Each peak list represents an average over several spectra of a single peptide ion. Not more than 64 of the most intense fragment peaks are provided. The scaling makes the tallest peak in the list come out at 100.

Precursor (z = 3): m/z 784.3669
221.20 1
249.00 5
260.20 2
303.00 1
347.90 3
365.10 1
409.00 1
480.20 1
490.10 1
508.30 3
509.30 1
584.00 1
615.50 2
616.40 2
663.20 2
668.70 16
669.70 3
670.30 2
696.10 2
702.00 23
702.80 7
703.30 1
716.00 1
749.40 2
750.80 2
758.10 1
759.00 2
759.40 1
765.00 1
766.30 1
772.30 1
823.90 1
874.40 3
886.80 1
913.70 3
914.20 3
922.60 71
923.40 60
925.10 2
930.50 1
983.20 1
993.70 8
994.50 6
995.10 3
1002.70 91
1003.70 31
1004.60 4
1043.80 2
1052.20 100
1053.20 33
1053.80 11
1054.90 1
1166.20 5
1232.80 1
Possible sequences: {"TFVC[Carbamidomethyl]PTELGDVADHYEELQK": "90%"}
Mods: carbamidomethylation on C4
Theoretical neutral mass: 2350.0787 Da
Taxon: Escherichia coli
Order not shown by the fragments: T1-F2, T6-E7, L8-K20
Peak assignments: 249.00 = b2, 347.90 = b3, 508.30 = b4, 509.30 = b4 13C, 615.50 = y16^3, 668.70 = y17^3, 702.00 = y18^3 or y12^2, 759.00 = y13^2, 874.40 = y15^2, 922.60 = y16^2, 1002.70 = y17^2, 1052.20 = y18^2

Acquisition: Derived from Escherichia coli. Note that fragmentation was by CID. MS2 resolution: low (0.5 m/z tolerance).